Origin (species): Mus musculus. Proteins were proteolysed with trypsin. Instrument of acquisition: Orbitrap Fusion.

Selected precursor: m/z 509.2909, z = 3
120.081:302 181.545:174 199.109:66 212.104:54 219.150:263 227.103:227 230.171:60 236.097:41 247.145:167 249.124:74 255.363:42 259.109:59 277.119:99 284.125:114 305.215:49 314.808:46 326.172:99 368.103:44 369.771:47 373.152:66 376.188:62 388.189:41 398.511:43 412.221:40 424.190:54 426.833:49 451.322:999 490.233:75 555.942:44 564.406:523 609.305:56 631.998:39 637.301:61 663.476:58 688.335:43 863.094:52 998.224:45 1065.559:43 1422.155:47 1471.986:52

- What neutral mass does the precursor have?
  1524.851 Da, found by subtracting 1.00728 from the m/z and multiplying the difference by 3.

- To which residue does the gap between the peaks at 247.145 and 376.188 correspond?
  Measured gap 129.043 versus residue mass 129.043: a match to glutamate (E).

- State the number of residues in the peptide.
  A total of 11 residues.

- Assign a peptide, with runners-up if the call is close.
  VFEFGGPEVLK[TMTpro] (99%)

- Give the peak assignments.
  y(1) = 451.322; y(2) = 564.406; immonium F = 120.081; a(2) = 219.150; int. PE = 227.103; b(2) = 247.145; int. GPE = 284.125; int. PEV = 326.172; int. FE = 277.119; int. FE-CO = 249.124; int. PE-CO = 199.109; b(3) = 376.188; b(6) = 637.301; int. FE-H2O = 259.109; y(3) = 663.476; a(6) = 609.305; int. GGP = 212.104; int. FEF = 424.190; whole tag = 305.215